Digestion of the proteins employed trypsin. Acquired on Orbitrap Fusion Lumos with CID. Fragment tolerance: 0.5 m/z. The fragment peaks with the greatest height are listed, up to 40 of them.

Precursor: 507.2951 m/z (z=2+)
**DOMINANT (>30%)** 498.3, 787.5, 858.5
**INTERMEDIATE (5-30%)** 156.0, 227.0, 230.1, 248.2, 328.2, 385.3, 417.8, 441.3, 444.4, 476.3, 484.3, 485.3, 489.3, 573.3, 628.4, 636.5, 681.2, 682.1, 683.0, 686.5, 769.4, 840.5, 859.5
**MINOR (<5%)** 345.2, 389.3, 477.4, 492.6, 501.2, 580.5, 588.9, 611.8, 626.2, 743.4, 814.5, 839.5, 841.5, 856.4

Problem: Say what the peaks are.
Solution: y1 +H = 156.0 | y2 +A = 227.0 | y3 +T = 328.2 | y4 +L = 441.3 | b2 +[+229.1629]-TI = 444.4 | b3 +E = 573.3 | b4 +L = 686.5 | b5 +T = 787.5 | b6 +A = 858.5 | b5-H2O = 769.4 | b6-H2O = 840.5 | parent-H2O++ = 498.3 | b6 iso1 = 859.5

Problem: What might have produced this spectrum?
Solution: [+229.1629]-TIELTAH
Match probability: 0.99

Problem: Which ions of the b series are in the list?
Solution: b2, b3, b4, b5 and b6.

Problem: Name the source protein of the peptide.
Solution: Aquaporin-5 (Aqp5, Q9WTY4), residues 259 to 265.